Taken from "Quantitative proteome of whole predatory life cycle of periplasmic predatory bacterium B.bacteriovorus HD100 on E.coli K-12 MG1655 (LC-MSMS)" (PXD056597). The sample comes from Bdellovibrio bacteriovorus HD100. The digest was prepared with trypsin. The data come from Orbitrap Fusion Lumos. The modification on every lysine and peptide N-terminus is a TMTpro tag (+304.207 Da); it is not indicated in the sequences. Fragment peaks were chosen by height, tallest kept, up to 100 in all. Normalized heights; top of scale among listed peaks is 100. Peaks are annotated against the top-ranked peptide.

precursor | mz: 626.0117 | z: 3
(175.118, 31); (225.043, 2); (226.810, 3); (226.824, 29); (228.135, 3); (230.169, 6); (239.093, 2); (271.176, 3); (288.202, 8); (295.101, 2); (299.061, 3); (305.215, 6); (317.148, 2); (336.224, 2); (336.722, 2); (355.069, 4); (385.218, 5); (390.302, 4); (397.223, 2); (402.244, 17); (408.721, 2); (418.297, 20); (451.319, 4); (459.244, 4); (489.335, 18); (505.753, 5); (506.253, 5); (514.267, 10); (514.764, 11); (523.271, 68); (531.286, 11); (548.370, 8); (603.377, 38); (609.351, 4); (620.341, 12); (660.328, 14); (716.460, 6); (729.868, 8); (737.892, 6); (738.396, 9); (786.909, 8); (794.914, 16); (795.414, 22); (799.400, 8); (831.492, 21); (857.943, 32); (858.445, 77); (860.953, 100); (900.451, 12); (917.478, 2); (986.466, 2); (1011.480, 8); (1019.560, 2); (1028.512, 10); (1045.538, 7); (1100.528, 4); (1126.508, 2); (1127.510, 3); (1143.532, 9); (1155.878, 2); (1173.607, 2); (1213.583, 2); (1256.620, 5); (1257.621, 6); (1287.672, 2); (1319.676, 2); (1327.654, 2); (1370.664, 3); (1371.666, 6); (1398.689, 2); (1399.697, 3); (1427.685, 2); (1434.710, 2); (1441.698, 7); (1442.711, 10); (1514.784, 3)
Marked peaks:
| m/z | ion |
|---|---|
| 175.12 | y(1) |
| 288.20 | y(2) |
| 402.24 | y(3) |
| 531.29 | y(4) |
| 660.33 | y(5) |
| 408.72 | y(6)(2+) |
| 917.48 | y(7) |
| 459.24 | y(7)(2+) |
| 1045.54 | y(8) |
| 523.27 | y(8)(2+) |
| 729.87 | y(12)(2+) |
| 418.30 | b(1) |
| 489.34 | b(2) |
| 603.38 | b(3) |
| 716.46 | b(4) |
| 831.49 | b(5) |
| 737.89 | b(10)(2+) |
| 794.91 | b(11)(2+) |
| 271.18 | y(2)-17 |
| 385.22 | y(3)-17 |
| 799.40 | y(6)-17 |
| 900.45 | y(7)-17 |
| 1028.51 | y(8)-17 |
| 1143.53 | y(9)-17 |
| 1256.62 | y(10)-17 |
| 1370.66 | y(11)-17 |
| 1441.70 | y(12)-17 |
| 390.30 | a(1) |
| 620.34 | p-17(3+) |
| 228.14 | internal-NL |
| 305.22 | cleaved tag |
| 738.40 | b(10)(2+) M+1 |
| 795.41 | b(11)(2+) M+1 |
| 1257.62 | y(10)-17 M+1 |
| 1442.71 | y(12)-17 M+1 |
First choice: LANLDQTREENLR, high, 99%
Mods: only the fixed ones
Molecular formula: C72[13C]7H135N23[15N]2O27
Monoisotopic mass: 1875.0135 Da
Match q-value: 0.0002
Order taken from the database: none